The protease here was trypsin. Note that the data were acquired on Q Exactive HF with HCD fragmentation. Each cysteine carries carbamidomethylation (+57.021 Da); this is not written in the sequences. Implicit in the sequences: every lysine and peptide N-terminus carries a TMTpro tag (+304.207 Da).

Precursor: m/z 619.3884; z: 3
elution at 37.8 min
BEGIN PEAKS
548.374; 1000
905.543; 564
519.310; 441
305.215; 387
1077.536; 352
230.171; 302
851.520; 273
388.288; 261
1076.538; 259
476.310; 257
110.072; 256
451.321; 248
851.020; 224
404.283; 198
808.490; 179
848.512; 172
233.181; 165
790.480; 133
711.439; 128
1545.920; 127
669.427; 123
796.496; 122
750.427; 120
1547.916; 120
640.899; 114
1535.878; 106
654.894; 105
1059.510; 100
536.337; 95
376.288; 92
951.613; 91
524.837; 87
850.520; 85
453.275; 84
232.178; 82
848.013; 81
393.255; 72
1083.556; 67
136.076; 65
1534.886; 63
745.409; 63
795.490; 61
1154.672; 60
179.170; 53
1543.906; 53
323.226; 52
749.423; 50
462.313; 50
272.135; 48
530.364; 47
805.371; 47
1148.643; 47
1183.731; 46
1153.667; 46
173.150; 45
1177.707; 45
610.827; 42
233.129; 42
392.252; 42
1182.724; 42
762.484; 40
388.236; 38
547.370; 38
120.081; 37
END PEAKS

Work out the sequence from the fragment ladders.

From precursor m/z 619.3884 and charge 3+, the neutral mass comes to 1855.143 Da.

Here is the y series, read from the C-terminus and starting from water plus a proton (19.018):
y1 451.321: +432.303 = K(+304.21)
y2 548.374: +97.053 = P
y3 711.439: +163.065 = Y
y4 808.490: +97.051 = P
y5 905.543: +97.053 = P
What remains between the final y ion and the whole peptide (MH+)? 950.61 = a stretch that the mass alone does not identify

Start at 1.007 (a proton) and follow the b series from the N-terminus:
b1 404.283: +403.276 = V with the terminal +304.21
b2 519.310: +115.027 = a mass that would fit D
b3 951.613: +432.303 = K(+304.21)

That gives V(115.027 Da)KPPYPK; these steps do not settle the rest.

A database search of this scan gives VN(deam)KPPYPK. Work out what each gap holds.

The gap of 115.027 is N(deam), calculated 115.027.
The peptide's calculated mass is 1855.139 Da.

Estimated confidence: confident
Peak identities: 136.08 [Imm-Y], 305.22 [cleaved tag], 376.29 [a1], 404.28 [b1], 451.32 [y1], 453.28 [y5^2], 476.31 [b3^2], 519.31 [b2], 524.84 [b4^2], 530.36 [y2-H2O], 548.37 [y2], 654.89 [b6^2], 669.43 [y6^2], 711.44 [y3], 790.48 [y4-H2O], 808.49 [y4], 905.54 [y5], 951.61 [b3]